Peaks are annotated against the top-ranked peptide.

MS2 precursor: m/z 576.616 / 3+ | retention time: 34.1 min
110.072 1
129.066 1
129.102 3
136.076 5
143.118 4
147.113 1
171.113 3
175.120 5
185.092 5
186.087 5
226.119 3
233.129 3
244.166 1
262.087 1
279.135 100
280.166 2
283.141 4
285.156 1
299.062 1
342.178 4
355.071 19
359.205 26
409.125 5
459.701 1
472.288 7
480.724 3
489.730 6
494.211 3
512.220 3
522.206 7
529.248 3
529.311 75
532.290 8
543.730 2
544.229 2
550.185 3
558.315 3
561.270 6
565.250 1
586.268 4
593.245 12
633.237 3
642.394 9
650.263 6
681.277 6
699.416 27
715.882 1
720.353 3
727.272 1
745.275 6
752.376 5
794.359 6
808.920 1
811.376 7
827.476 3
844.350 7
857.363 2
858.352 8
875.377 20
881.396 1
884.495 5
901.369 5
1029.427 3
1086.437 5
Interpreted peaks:
175.120  y1
359.205  y3
472.288  y4
529.311  y5
642.394  y6
699.416  y7
827.476  y8
884.495  y9
745.275  b6
844.350  b7
901.369  b8
1029.427  b9
1086.437  b10
543.730  b10++
342.178  y3-NH3
681.277  b6-CH4SO
727.272  b6-H2O
285.156  internal-QVG
110.072  imm H
544.229  b10++ iso1
Potential peptides:
1) MM[Oxidation]NHSQVGQGIGIPSR: 50%
2) M[Oxidation]MNHSQVGQGIGIPSR: 45%
Protein: CCR4-NOT transcription complex subunit 2 (CNOT2, Q9NZN8)

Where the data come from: Sampled organism(s): Homo sapiens. The fragmentation method was HCD.